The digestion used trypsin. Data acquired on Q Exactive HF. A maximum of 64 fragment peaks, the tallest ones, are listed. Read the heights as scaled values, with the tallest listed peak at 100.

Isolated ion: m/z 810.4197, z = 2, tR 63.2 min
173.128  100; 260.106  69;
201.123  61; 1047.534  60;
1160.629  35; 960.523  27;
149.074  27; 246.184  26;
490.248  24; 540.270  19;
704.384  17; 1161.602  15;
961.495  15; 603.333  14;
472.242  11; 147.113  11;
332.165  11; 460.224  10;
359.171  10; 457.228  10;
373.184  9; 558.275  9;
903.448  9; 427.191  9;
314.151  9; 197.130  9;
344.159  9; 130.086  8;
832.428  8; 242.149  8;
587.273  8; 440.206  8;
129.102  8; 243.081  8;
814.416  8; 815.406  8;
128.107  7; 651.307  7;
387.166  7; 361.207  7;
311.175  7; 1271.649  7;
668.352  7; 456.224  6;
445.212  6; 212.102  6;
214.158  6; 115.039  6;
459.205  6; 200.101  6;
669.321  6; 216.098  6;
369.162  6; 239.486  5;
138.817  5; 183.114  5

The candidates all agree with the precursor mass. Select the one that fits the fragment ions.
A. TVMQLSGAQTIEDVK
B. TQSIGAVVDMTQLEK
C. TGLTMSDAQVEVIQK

Choose A, TVMQLSGAQTIEDVK. Tally of matched b and y ions: 12 for A, 1 for B and 1 for C.

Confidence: 0.99
Explained peaks: 129.102 = y1-18 | 130.086 = y1-17 | 147.113 = y1 | 173.128 = a2 | 183.114 = b2-18 | 200.101 = int AQ | 201.123 = b2 | 216.098 = int SGA | 242.149 = int QL | 246.184 = y2 | 260.106 = int MQ | 314.151 = b3-18 | 332.165 = b3 | 344.159 = int SGAQ | 361.207 = y3 | 457.228 = int IEDV | 459.205 = int TIED | 460.224 = b4 | 472.242 = y4-18 | 490.248 = y4 | 603.333 = y5 | 704.384 = y6 | 814.416 = y7-18 | 815.406 = y7-17 | 832.428 = y7 | 1047.534 = y10 | 1160.629 = y11 | 1271.649 = y12-17